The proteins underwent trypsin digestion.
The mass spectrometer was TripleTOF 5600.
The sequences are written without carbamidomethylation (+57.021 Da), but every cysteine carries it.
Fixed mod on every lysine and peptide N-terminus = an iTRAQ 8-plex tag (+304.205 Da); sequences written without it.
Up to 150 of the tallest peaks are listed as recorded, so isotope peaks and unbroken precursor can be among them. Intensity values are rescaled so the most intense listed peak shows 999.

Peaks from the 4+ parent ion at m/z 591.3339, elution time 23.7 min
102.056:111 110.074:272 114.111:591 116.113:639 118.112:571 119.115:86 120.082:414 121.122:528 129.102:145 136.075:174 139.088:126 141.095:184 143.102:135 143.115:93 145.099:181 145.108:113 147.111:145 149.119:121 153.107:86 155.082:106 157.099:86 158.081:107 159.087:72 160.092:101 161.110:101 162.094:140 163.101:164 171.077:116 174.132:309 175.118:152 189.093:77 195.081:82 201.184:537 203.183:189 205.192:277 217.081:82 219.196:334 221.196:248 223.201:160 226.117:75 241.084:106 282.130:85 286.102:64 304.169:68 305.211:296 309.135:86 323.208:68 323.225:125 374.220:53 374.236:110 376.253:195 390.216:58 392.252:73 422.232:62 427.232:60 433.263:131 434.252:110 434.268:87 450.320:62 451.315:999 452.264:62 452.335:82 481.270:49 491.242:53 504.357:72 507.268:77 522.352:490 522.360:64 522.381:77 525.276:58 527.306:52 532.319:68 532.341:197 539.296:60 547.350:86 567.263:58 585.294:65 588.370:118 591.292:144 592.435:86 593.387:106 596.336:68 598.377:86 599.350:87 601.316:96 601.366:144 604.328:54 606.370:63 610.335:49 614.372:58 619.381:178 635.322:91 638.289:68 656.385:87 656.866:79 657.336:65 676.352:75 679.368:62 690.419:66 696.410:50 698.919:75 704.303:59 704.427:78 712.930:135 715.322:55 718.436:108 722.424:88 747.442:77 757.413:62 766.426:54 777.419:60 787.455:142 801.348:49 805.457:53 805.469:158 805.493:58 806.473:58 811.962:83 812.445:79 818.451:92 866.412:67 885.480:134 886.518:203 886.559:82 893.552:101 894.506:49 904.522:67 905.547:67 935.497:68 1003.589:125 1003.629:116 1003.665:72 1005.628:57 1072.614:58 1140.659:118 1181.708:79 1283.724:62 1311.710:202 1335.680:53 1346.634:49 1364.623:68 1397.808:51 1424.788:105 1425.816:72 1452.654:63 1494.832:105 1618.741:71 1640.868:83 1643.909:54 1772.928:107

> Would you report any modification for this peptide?
Negative.

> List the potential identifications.
AGVSVSVVHGNLSEEAAK
Certainty: 0.99
Not ruled out: none

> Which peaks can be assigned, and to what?
451.315: y1
522.352: y2
593.387: y3
722.424: y4
376.253: b1
433.263: b2
532.341: b3
619.381: b4
718.436: b5
805.469: b6
904.522: b7
1003.589: b8
1140.659: b9
599.350: b10 2+
1311.710: b11
1424.788: b12
1640.868: b14
885.480: b15 2+
704.427: y4-H2O
601.366: b4-H2O
787.455: b6-H2O
886.518: b7-H2O
1494.832: b13-NH3
812.445: b14-NH3 2+
1283.724: a11
102.056: E immonium
110.074: H immonium
305.211: tag ion
114.111: reporter ion
116.113: reporter ion
118.112: reporter ion
119.115: reporter ion
121.122: reporter ion
806.473: b6 13C

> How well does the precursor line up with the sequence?
Compared with the calculated m/z (591.3351), the error amounts to -2.1 ppm.

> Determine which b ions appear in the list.
b1, b2, b3, b4, b5, b6, b7, b8, b9, b10, b11, b12, b14 and b15.

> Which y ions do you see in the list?
y1, y2, y3 and y4.

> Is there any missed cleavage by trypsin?
No.